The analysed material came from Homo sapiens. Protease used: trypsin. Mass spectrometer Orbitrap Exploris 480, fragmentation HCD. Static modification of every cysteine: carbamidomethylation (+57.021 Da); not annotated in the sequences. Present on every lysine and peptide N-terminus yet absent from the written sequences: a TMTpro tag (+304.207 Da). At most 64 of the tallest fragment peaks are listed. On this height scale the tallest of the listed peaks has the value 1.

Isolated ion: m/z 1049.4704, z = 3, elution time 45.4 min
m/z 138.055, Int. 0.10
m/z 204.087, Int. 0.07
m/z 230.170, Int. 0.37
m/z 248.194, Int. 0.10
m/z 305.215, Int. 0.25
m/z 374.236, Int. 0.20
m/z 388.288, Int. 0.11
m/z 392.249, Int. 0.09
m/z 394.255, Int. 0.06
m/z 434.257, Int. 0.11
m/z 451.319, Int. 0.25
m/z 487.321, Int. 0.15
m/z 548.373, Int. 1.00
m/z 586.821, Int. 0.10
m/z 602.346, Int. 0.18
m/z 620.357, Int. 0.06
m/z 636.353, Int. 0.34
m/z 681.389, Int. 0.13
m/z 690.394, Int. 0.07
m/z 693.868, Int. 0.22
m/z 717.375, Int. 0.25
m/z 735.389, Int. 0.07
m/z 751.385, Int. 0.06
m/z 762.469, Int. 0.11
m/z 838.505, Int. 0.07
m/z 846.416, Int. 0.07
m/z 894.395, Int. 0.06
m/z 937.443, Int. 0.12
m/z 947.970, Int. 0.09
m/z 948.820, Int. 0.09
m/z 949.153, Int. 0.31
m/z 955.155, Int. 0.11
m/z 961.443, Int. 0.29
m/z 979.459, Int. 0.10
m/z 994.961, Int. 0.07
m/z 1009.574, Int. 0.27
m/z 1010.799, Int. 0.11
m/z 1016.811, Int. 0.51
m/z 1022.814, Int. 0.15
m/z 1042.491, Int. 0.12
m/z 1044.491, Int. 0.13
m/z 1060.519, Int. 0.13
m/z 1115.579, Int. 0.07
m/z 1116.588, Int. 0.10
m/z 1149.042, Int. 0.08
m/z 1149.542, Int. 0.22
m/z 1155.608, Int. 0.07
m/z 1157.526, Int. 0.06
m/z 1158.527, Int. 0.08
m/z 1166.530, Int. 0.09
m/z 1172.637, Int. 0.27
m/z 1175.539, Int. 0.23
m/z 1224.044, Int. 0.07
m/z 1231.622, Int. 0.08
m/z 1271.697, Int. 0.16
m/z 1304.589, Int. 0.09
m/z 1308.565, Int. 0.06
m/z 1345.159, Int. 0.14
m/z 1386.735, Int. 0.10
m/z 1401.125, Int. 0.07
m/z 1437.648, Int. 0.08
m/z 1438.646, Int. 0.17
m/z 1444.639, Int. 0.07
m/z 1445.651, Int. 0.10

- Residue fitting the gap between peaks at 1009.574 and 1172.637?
  The gap is 163.063, which matches tyrosine (Y), residue mass 163.063.

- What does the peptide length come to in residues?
  22 residues.

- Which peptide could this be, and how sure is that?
    S[+79.9663]IDDEDVDENEDDVYGNSSGRK	99%

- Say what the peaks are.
  y1 at 451.319, y5 at 838.505, y7 at 1009.574, y8 at 1172.637, y8++ at 586.821, y9 at 1271.697, y9++ at 636.353, y10 at 1386.735, y10++ at 693.868, y11++ at 751.385, y14++ at 937.443, y15++ at 994.961, y16++ at 1044.491, y18++ at 1166.530, y19++ at 1224.044, y8-NH3 at 1155.608, y18-H2O++ at 1157.526, b2-H3PO4 at 487.321, b3-H3PO4 at 602.346, b4-H3PO4 at 717.375, b5-H3PO4 at 846.416, b6-H3PO4 at 961.443, b7-H3PO4 at 1060.519, b8-H3PO4 at 1175.539, b9-H3PO4 at 1304.589, p-H3PO4+++ at 1016.811, whole tag at 305.215

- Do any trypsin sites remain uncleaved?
  1, C-terminal to R21.

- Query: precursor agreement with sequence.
  The calculated value is m/z 1049.4692, and the resulting error is +1.1 ppm.